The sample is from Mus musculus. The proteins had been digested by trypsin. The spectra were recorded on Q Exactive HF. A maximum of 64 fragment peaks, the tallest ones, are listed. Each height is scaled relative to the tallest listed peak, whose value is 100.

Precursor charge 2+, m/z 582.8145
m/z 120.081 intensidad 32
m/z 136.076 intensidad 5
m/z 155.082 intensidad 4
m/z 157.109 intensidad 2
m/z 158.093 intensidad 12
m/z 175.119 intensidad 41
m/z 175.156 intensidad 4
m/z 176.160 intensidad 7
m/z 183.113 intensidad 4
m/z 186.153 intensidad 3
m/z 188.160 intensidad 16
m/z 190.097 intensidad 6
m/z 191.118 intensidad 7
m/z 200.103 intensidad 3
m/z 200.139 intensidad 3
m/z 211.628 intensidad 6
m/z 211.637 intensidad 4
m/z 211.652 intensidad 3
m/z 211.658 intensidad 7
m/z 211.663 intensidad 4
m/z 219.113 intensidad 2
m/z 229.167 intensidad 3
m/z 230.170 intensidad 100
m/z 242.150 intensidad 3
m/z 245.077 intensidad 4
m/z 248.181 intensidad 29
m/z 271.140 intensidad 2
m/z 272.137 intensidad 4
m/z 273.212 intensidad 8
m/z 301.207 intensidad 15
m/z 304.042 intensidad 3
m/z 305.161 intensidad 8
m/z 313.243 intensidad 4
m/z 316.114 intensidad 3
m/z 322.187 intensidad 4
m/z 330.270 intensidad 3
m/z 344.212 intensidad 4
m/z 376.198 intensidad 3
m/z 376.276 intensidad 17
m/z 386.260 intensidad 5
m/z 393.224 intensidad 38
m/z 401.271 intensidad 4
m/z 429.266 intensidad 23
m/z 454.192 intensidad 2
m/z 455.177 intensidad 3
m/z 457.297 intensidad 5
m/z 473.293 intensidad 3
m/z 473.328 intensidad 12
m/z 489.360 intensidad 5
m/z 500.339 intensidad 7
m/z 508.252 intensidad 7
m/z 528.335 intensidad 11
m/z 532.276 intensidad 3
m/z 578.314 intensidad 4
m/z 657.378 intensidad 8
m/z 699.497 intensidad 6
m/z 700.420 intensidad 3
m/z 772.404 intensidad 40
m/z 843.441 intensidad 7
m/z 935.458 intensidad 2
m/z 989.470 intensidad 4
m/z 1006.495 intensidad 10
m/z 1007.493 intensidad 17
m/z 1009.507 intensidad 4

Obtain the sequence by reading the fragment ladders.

The precursor's neutral mass is 1163.614 Da, given m/z 582.8145 and charge 2+.

y ladder as read from the C-terminus, with water plus a proton (19.018) as the base:
y1 175.119: +156.101 = R
y2 322.187: +147.068 = F
y3 393.224: +71.037 = A
y4 508.252: +115.028 = D
From the final y ion to the whole peptide (MH+): 656.37 = a gap, not read here

b series, read from the N-terminus, beginning at a proton (1.007):
b1 301.207: +300.200 = A with the terminal +229.16
b2 429.266: +128.059 = Q
b3 528.335: +99.069 = V
b4 657.378: +129.043 = E
b5 772.404: +115.026 = D
b6 843.441: +71.037 = A
Interval from the last b ion to the full peptide (MH+ less H2O): 303.17 = a gap consistent with F + R

Peptide: [+229.1629]-AQVEDAFR | calculated mass: 1163.614 Da.

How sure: very high, 99%
Assigned peaks:
mz,ion
120.081,immonium F
157.109,y1-H2O
158.093,y1-NH3
175.119,y1
191.118,internal AF-CO
219.113,internal AF
230.170,intact tag
245.077,internal ED
273.212,a1
301.207,b1
305.161,y2-NH3
316.114,internal EDA
322.187,y2
376.198,y3-NH3
393.224,y3
401.271,a2
429.266,b2
500.339,a3
508.252,y4
528.335,b3
657.378,b4
772.404,b5
843.441,b6